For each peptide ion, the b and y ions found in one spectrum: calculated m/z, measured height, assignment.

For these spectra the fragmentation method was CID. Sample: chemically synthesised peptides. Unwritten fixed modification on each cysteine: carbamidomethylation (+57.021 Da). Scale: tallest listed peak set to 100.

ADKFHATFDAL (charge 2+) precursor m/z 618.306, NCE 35
> 187.071:2% b2
> 203.139:4% y2
> 300.150:1% b5²⁺
> 315.166:3% b3
> 318.166:2% y3
> 335.669:1% b6²⁺
> 386.193:3% b7²⁺
> 459.727:20% b8²⁺
> 461.227:10% y8²⁺
> 462.235:16% b4
> 465.234:6% y4
> 517.241:44% b9²⁺
> 525.274:26% y9²⁺
> 552.759:93% b10²⁺
> 566.282:12% y5
> 582.788:11% y10²⁺
> 599.294:100% b5
> 637.319:6% y6
> 670.331:21% b6
> 771.378:15% b7
> 774.378:13% y7
> 918.447:16% b8
> 921.446:9% y8
> 1033.474:13% b9
> 1049.542:2% y9
> 1104.511:4% b10

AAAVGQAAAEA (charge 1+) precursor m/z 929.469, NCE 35
> 498.267:3% b6
> 569.304:8% b7
> 617.289:5% y7
> 640.341:11% b8
> 711.378:3% b9
> 716.357:6% y8
> 787.394:5% y9
> 840.421:100% b10
> 858.432:3% y10

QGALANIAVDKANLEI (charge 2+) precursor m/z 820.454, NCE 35
> 257.124:4% b3
> 261.145:2% y2
> 370.208:6% b4
> 374.229:4% y3
> 441.246:7% b5
> 488.271:3% y4
> 541.304:4% b11²⁺
> 543.314:3% y10²⁺
> 555.289:7% b6
> 559.309:4% y5
> 576.822:2% b12²⁺
> 600.335:2% y11²⁺
> 633.844:15% b13²⁺
> 635.854:3% y12²⁺
> 668.373:25% b7
> 687.404:25% y6
> 690.386:52% b14²⁺
> 692.396:5% y13²⁺
> 727.914:4% y14²⁺
> 739.410:23% b8
> 754.907:88% b15²⁺
> 756.425:5% y15²⁺
> 802.430:58% y7
> 838.478:34% b9
> 901.499:41% y8
> 953.505:19% b10
> 972.536:100% y9
> 1081.600:9% b11
> 1085.620:21% y10
> 1152.637:15% b12
> 1199.663:34% y11
> 1266.680:20% b13
> 1270.700:20% y12
> 1379.764:19% b14
> 1383.784:6% y13
> 1454.821:2% y14

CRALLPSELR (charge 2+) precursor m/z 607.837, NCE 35
> 175.119:3% y1
> 288.203:54% y2
> 301.169:1% y5²⁺
> 317.139:5% b2
> 388.176:3% b3
> 399.718:2% b7²⁺
> 414.253:15% y7²⁺
> 417.246:2% y3
> 449.771:1% y8²⁺
> 464.239:1% b8²⁺
> 501.260:6% b4
> 504.278:2% y4
> 520.781:2% b9²⁺
> 527.822:3% y9²⁺
> 601.330:26% y5
> 614.344:16% b5
> 711.397:2% b6
> 714.414:11% y6
> 798.429:5% b7
> 827.499:12% y7
> 898.536:22% y8
> 927.472:100% b8
> 1040.556:16% b9